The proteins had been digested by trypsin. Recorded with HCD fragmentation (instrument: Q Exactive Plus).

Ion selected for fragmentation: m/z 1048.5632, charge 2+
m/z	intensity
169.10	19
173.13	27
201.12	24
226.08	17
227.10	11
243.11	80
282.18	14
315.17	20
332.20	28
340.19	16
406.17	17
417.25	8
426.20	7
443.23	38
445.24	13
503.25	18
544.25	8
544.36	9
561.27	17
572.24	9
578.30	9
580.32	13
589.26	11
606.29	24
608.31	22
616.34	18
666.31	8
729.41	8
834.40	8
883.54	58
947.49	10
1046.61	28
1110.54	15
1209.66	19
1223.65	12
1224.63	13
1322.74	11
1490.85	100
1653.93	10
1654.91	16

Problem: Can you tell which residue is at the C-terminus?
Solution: K = lysine.

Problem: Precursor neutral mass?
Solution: Applying (m/z − 1.00728) × 2 yields 2095.112 Da.

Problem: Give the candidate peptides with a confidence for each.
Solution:
1. SLNQYPALYYPELYILK[Label:13C(6)15N(2)]	very strong, 99%

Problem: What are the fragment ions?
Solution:
169.10: int(PA)
173.13: a2+
201.12: b2+
227.10: int(PE)
243.11: int(NQ)
282.18: int(PAL)
315.17: b3+
340.19: int(PEL)
406.17: int(NQY)
426.20: b4-NH3+
443.23: b4+
445.24: int(YPAL)
503.25: int(YPEL)
544.36: y4+
578.30: a5+
589.26: b5-NH3+
606.29: b5+
608.31: int(PALYY)
616.34: int(PELYI)
883.54: y7+
1046.61: y8+
1209.66: y9+
1322.74: y10+
1490.85: y12+
1653.93: y13+

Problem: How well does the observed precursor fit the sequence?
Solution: The calculated m/z is 1048.5633, so the error is -0.1 ppm.